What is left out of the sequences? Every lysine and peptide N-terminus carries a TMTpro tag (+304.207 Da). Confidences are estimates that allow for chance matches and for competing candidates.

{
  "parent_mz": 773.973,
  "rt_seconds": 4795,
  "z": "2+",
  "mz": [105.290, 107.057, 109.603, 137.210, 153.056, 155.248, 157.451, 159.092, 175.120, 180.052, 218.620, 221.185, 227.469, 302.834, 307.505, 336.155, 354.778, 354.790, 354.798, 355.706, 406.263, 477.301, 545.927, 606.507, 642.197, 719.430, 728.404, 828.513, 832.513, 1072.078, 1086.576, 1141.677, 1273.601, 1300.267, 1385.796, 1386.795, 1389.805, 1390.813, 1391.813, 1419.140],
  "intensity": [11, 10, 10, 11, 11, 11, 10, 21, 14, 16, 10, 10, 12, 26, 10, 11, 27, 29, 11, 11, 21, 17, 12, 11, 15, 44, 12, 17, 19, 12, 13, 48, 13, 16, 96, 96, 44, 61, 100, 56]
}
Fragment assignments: 159.09 is imm. W, 175.12 is y1, 406.26 is b1, 477.30 is b2, 719.43 is b4, 828.51 is y7, 832.51 is b5, 1141.68 is y10
Peptide call: TAIEILAWGLR [near certain]
Mods: only the fixed ones
Bonds covered: 5 of 10
Order not shown by the fragments: I3-E4, L6-L10

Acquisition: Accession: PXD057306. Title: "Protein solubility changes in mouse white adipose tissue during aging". Sample from Mus musculus. Conditions of this sample: run type: fraction series; material: white adipose tissue; fraction: basic pH reverse phase fraction 12. enzyme=trypsin. Spectra were recorded on Q Exactive HF using HCD fragmentation.